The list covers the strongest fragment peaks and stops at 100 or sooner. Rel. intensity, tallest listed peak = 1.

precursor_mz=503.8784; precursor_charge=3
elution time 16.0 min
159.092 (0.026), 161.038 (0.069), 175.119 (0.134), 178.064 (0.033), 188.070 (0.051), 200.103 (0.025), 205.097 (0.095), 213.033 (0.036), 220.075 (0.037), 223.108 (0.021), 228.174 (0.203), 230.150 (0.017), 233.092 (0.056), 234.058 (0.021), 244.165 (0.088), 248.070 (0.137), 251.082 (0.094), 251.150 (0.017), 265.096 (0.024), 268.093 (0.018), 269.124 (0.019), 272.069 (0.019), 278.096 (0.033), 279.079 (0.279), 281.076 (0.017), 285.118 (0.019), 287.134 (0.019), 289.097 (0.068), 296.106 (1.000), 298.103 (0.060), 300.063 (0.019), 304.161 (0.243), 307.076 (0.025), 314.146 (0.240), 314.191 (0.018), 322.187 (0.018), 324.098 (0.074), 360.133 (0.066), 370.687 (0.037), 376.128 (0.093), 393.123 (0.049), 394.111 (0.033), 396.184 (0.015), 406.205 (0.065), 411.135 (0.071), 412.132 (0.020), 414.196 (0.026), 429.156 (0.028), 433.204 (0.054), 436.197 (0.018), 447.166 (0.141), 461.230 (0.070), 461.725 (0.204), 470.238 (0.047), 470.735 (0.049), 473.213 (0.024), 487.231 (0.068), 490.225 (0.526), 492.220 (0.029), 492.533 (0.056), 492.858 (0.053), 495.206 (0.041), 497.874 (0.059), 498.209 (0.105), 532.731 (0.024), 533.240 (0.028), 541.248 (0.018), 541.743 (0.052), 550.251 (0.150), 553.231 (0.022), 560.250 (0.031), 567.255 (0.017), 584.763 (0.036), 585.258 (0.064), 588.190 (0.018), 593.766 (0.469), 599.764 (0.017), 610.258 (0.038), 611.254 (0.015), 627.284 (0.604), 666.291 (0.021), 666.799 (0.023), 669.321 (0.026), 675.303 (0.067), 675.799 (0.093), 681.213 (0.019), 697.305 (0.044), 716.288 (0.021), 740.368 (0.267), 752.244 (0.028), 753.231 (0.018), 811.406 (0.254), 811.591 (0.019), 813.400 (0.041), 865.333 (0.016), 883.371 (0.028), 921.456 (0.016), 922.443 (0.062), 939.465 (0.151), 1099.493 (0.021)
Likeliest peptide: C[Carbamidomethyl]YSC[Carbamidomethyl]QALHGEER
Posterior probability: 99%
Mods: carbamidomethylation on C1 and carbamidomethylation on C4
Chemical formula: C60H92N20O22S2
Bond coverage: 11 of 11
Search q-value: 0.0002
Protein match: Glycosylphosphatidylinositol anchored high density lipoprotein binding protein 1 (GPIHBP1, F6T0H2)
Position in protein: 126-137
Protein's organism: Equus caballus
Precursor neutral mass: 1508.613 Da
Interpreted peaks: 175.119 is y1 | 304.161 is y2 | 433.204 is y3 | 490.225 is y4 | 627.284 is y5 | 314.146 is y5++ | 740.368 is y6 | 370.687 is y6++ | 811.406 is y7 | 406.205 is y7++ | 939.465 is y8 | 470.238 is y8++ | 1099.493 is y9 | 550.251 is y9++ | 593.766 is y10++ | 675.303 is y11++ | 324.098 is b2 | 411.135 is b3 | 287.134 is y2-NH3 | 610.258 is y5-NH3 | 921.456 is y8-H2O | 922.443 is y8-NH3 | 461.230 is y8-H2O++ | 461.725 is y8-NH3++ | 541.248 is y9-H2O++ | 584.763 is y10-H2O++ | 585.258 is y10-NH3++ | 666.291 is y11-H2O++ | 393.123 is b3-H2O | 681.213 is b5-H2O | 752.244 is b6-H2O | 753.231 is b6-NH3 | 865.333 is b7-H2O | 296.106 is a2 | 497.874 is p-H2O+++ | 200.103 is int(QA) | 220.075 is int(SC[Carbamidomethyl]-CO) | 248.070 is int(SC[Carbamidomethyl]) | 251.150 is int(LH) | 289.097 is int(C[Carbamidomethyl]Q) | 322.187 is int(ALH) | 360.133 is int(C[Carbamidomethyl]QA) | 376.128 is int(SC[Carbamidomethyl]Q) | 447.166 is int(SC[Carbamidomethyl]QA) | 470.735 is y8++ M+1 | 498.209 is p-H2O+++ M+1 | 666.799 is y11-H2O++ M+1 | 675.799 is y11++ M+1

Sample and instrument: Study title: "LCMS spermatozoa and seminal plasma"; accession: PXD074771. The sample material stems from Equus caballus. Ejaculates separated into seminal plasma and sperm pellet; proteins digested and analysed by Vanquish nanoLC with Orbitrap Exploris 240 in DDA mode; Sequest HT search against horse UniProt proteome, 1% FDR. Digestion of the proteins employed trypsin. MS2 fragmentation method: HCD.